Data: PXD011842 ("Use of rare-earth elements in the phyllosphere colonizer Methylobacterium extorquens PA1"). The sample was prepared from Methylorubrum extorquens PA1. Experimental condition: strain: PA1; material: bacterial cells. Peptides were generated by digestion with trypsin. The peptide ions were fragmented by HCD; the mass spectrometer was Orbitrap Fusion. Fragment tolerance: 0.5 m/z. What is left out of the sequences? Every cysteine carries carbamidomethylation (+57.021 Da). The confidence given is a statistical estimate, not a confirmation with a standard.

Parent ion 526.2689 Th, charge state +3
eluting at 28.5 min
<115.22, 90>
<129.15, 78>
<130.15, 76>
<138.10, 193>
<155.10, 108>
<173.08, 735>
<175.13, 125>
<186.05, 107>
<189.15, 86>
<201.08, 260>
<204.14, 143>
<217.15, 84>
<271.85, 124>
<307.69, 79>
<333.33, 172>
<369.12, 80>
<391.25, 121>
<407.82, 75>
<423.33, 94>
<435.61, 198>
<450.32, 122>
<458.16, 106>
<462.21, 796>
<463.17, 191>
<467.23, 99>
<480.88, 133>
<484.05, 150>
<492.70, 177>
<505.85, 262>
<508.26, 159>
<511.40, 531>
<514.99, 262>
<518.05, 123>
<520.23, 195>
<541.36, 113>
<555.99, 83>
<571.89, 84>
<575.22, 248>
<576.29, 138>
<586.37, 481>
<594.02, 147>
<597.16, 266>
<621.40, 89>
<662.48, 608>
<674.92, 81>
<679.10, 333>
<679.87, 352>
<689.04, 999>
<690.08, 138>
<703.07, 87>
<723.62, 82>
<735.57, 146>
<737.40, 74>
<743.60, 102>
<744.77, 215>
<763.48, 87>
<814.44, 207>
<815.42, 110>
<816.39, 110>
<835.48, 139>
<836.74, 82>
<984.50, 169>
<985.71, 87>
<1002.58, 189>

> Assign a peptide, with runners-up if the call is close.
- AEALRSDATSIEASR, probability 99%

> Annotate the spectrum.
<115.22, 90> ?
<129.15, 78> ?
<130.15, 76> ?
<138.10, 193> ?
<155.10, 108> ?
<173.08, 735> a2
<175.13, 125> y1
<186.05, 107> ?
<189.15, 86> ?
<201.08, 260> b2
<204.14, 143> ?
<217.15, 84> ?
<271.85, 124> ?
<307.69, 79> ?
<333.33, 172> y3
<369.12, 80> ?
<391.25, 121> ?
<407.82, 75> b8 2+
<423.33, 94> ?
<435.61, 198> ?
<450.32, 122> ?
<458.16, 106> b9 2+
<462.21, 796> y4
<463.17, 191> y4 isotope
<467.23, 99> ?
<480.88, 133> ?
<484.05, 150> ?
<492.70, 177> ?
<505.85, 262> ?
<508.26, 159> ?
<511.40, 531> ?
<514.99, 262> ?
<518.05, 123> ?
<520.23, 195> ?
<541.36, 113> b5
<555.99, 83> ?
<571.89, 84> ?
<575.22, 248> y5
<576.29, 138> ?
<586.37, 481> ?
<594.02, 147> ?
<597.16, 266> y11 2+
<621.40, 89> ?
<662.48, 608> y6
<674.92, 81> ?
<679.10, 333> ?
<679.87, 352> y13-H2O 2+
<689.04, 999> y13 2+
<690.08, 138> ?
<703.07, 87> ?
<723.62, 82> ?
<735.57, 146> ?
<737.40, 74> ?
<743.60, 102> ?
<744.77, 215> ?
<763.48, 87> y7
<814.44, 207> b8
<815.42, 110> b8 isotope
<816.39, 110> ?
<835.48, 139> ?
<836.74, 82> ?
<984.50, 169> b10-H2O
<985.71, 87> ?
<1002.58, 189> b10

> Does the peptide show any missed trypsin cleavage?
The chain stayed uncut after R5, which makes 1.

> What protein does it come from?
DUF4142 domain-containing protein (TK0001_0432, A0A2N9AI62), residues 48 to 62.